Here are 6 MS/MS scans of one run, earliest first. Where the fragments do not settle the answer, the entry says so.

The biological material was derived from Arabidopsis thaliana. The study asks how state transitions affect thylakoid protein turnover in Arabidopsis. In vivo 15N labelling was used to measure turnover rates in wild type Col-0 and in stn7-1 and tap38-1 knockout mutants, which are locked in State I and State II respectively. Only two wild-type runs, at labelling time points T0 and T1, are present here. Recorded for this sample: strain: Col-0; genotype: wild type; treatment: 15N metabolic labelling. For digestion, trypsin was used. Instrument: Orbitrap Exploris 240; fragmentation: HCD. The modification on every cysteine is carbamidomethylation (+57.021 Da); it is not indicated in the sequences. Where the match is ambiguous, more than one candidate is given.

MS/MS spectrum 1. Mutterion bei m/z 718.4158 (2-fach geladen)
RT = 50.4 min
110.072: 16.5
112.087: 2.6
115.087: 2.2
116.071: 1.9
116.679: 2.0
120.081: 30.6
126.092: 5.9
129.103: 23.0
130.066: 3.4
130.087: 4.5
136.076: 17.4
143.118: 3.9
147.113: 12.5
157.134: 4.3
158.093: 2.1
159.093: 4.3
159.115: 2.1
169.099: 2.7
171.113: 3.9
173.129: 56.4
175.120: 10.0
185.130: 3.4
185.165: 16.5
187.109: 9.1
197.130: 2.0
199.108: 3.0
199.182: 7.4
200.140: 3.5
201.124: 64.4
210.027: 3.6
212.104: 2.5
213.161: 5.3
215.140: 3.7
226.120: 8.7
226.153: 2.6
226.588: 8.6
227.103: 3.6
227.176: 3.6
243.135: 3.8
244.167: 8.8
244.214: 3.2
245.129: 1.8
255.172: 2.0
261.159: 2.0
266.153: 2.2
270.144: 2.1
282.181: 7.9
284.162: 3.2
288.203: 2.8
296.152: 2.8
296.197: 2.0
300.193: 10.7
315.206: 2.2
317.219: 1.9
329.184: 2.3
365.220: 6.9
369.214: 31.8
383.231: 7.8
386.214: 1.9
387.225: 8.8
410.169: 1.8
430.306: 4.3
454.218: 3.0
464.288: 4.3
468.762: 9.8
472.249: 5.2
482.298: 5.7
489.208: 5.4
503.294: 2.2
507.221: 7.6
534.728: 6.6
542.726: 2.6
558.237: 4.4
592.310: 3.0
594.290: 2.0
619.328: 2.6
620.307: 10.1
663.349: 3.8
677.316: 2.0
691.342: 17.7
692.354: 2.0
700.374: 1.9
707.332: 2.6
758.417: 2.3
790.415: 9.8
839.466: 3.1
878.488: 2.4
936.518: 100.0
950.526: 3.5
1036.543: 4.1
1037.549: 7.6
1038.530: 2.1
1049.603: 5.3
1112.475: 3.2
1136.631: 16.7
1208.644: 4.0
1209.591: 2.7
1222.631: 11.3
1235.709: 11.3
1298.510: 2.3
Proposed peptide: TVVSIPN[Ammonia-loss]GPSALAVK
Est. probability: 70%
Interpreted peaks: 129.103: y1-H2O, 130.087: y1-NH3, 143.118: internal AV-CO, 147.113: y1, 157.134: internal AL-CO, 159.115: internal VS-CO, 169.099: internal VS-H2O, 171.113: internal AV, 173.129: a2, 185.130: internal AL, 187.109: internal VS, 201.124: b2, 282.181: b3-H2O, 300.193: b3, 317.219: y3, 369.214: b4-H2O, 387.225: b4, 430.306: y4, 468.762: y10^2, 482.298: b5-H2O, 507.221: internal PN[Ammonia-loss]GPSA, 839.466: y9, 936.518: y10, 1049.603: y11, 1136.631: y12, 1235.709: y13

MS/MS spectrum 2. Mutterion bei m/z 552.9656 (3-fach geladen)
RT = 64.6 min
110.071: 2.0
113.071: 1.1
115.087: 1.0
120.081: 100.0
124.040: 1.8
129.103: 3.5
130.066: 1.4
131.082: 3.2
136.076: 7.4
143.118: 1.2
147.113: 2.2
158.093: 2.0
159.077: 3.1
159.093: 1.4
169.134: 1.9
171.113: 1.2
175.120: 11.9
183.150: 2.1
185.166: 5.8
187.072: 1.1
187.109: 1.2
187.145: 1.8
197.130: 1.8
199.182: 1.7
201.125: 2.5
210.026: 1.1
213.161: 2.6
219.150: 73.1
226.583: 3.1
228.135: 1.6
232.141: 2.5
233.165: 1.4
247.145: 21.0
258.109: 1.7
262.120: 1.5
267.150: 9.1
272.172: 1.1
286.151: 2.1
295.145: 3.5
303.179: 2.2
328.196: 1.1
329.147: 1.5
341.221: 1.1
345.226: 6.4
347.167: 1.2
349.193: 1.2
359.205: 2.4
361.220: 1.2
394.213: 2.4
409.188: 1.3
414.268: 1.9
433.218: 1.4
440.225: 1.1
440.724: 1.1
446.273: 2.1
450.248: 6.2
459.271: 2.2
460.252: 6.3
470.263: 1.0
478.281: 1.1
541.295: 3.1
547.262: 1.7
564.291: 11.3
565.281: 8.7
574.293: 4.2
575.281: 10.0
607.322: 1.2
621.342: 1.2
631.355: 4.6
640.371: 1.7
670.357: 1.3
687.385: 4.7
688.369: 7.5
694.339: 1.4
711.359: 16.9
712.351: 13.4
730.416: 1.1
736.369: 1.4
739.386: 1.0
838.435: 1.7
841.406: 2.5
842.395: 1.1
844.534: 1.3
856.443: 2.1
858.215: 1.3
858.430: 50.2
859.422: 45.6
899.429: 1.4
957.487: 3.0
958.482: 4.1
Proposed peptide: LVQEAVDTLLDN[Deamidated]GIR
Est. probability: 90%
Elemental formula: C71H121N19O26; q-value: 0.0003; Protein: DNA-directed RNA polymerase subunit beta' (rpoC1, P56763); Location: 327-341; Protein's organism: Arabidopsis thaliana; Order taken from the database: L1-V2, D7-T8, G13-I14
Interpreted peaks: 158.093: y1-NH3, 175.120: y1, 185.166: a2, 213.161: b2, 328.196: y3-NH3, 341.221: b3, 345.226: y3, 460.252: y4, 470.263: b4, 541.295: b5, 575.281: y5, 640.371: b6, 670.357: y6-H2O, 688.369: y6, 838.435: b8-H2O, 856.443: b8

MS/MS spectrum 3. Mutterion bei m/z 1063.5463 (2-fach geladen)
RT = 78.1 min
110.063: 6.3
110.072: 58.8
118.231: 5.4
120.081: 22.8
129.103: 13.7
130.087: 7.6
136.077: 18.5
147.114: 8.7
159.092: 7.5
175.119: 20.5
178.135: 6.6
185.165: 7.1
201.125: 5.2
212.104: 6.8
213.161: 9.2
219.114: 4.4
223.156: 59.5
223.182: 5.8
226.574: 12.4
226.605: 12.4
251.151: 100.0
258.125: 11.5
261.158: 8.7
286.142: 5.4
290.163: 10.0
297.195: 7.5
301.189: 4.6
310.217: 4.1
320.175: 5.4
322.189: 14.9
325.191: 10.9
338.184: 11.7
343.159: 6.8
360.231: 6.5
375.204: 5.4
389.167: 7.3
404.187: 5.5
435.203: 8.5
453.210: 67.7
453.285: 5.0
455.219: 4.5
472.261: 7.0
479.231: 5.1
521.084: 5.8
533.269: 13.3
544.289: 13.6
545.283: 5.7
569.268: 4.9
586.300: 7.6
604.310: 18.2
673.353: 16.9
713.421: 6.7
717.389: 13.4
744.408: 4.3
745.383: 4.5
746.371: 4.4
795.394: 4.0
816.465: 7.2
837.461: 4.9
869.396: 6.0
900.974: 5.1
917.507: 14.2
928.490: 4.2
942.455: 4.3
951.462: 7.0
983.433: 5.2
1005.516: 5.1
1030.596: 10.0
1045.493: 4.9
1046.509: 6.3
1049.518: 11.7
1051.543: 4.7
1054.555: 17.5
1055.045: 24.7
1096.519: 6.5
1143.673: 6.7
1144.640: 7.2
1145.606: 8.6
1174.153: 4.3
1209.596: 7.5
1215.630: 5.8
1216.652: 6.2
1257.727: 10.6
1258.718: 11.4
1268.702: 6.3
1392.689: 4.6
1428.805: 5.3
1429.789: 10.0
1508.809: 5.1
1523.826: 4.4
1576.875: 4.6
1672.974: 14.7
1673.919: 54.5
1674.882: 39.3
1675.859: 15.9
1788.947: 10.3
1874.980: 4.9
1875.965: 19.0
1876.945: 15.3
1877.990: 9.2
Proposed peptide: HLSDPFGNN[Deamidated]LLTVIAGTAER
Est. probability: 65%
Alternatives: HLSDPFGN[Deamidated]NLLTVIAGTAER 30%
Interpreted peaks, taking the likeliest candidate: 110.072: imm. H, 120.081: imm. F, 175.119: y1, 185.165: internal VI-CO, 201.125: internal LS, 213.161: internal VI, 223.156: a2, 251.151: b2, 320.175: b3-H2O, 338.184: b3, 375.204: y3, 435.203: b4-H2O, 453.210: b4, 533.269: y5, 586.300: y6-H2O, 604.310: y6, 717.389: y7, 816.465: y8, 837.461: y16^2, 917.507: y9, 983.433: b9, 1030.596: y10, 1054.555: p-H2O^2, 1055.045: p-NH3^2, 1096.519: b10, 1143.673: y11, 1209.596: b11, 1258.718: y12, 1392.689: b13-NH3, 1429.789: y14, 1576.875: y15, 1673.919: y16, 1788.947: y17, 1875.965: y18

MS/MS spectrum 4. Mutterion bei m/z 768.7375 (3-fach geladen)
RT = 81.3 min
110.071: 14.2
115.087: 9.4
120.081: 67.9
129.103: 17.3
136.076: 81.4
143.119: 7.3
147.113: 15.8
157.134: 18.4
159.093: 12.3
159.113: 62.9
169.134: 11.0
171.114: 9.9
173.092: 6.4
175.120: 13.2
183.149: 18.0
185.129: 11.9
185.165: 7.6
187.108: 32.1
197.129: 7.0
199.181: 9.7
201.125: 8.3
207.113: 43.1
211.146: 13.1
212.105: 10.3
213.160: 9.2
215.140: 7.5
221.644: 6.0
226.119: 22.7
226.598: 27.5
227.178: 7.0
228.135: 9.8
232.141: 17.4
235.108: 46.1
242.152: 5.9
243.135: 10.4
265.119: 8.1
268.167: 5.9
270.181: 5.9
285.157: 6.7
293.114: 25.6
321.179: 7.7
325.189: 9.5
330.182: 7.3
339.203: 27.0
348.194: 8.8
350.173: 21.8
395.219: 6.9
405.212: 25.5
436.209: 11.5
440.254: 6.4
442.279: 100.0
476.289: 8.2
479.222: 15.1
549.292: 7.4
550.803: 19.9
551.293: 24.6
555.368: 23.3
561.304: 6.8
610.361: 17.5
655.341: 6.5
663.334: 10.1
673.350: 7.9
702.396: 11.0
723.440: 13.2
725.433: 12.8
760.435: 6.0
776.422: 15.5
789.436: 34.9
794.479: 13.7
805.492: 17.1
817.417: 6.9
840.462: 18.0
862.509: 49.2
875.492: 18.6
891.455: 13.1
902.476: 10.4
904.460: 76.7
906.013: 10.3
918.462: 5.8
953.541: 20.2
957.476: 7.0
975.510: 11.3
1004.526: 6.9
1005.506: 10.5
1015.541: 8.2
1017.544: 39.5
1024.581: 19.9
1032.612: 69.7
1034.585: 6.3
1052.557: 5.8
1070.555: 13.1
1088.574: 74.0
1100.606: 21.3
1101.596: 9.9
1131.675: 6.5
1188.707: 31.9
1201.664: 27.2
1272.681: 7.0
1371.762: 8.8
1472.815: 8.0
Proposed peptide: FSLLCQAALEAPQVLNLN[Deamidated]SSK
Est. probability: 98%
Elemental formula: C101H166N26O33S; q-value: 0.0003; Order taken from the database: F1-S2, L4-A8, E10-A11, P12-Q13
Interpreted peaks: 120.081: imm. F, 129.103: y1-H2O, 147.113: y1, 207.113: a2, 235.108: b2, 321.179: y3, 330.182: b3-H2O, 348.194: b3, 436.209: y4, 549.292: y5, 550.803: y10^2, 663.334: y6, 776.422: y7, 875.492: y8, 891.455: b8, 1004.526: b9, 1070.555: y20-NH3^2, 1100.606: y10

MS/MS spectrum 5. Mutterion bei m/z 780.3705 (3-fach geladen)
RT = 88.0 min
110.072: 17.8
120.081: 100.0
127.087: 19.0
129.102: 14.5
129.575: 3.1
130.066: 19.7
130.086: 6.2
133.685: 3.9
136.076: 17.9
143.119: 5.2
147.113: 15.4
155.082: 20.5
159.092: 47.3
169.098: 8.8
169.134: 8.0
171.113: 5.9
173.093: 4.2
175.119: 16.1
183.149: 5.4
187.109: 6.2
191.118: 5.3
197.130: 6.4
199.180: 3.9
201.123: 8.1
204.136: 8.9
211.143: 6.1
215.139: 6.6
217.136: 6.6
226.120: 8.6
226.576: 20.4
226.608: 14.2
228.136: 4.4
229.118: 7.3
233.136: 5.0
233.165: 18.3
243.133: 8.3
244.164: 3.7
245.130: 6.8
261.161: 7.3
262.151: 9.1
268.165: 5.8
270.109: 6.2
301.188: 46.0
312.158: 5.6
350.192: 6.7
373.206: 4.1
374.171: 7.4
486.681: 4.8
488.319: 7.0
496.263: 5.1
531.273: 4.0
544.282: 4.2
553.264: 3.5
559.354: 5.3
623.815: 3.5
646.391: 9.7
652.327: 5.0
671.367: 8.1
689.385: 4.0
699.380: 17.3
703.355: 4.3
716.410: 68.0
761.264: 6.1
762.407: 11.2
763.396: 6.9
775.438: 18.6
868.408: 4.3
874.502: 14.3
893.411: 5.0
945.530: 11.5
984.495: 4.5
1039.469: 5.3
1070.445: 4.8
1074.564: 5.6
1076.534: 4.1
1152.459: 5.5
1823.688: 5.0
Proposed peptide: SM[Oxidation]N[Deamidated]GGPSMPFELEAVESALISR
Est. probability: 85%
Elemental formula: C99H159N25O36S2; Order taken from the database: S1-L12
Interpreted peaks: 120.081: imm. F, 175.119: y1, 262.151: y2, 374.171: internal PFE, 488.319: y4, 559.354: y5, 646.391: y6, 761.264: b8-H2O, 775.438: y7, 874.502: y8, 945.530: y9, 1074.564: y10

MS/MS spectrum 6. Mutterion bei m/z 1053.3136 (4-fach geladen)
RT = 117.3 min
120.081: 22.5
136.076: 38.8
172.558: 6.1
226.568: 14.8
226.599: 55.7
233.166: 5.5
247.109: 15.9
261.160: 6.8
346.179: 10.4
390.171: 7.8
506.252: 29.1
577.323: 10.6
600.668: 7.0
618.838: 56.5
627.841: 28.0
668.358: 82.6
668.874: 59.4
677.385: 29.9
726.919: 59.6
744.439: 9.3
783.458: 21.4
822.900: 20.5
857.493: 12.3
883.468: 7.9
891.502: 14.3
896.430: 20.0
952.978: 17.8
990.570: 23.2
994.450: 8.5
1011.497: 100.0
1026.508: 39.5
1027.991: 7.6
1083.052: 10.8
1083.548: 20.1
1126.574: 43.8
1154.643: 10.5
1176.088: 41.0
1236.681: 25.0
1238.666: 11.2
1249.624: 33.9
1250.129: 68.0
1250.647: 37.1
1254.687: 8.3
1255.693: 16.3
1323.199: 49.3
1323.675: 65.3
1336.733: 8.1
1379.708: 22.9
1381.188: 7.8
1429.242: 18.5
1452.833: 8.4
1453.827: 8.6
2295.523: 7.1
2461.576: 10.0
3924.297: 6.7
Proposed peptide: VIKPDADAQNIASSTEREELSLIYIEFLGIFGDVKSIK picked at isotope +1
Est. probability: 45%
Alternatives: VIKPDADAQN[Deamidated]IASSTEREELSLIYIEFLGIFGDVKSIK 10%
Interpreted peaks, taking the likeliest candidate: 120.081: imm. F, 136.076: imm. Y, 618.838: b12^2, 726.919: y13^2, 783.458: y14^2, 1027.991: b19^2, 1176.088: b22-NH3^2, 1236.681: b12, 1323.675: b13, 1452.833: y13, 1453.827: y13 M+1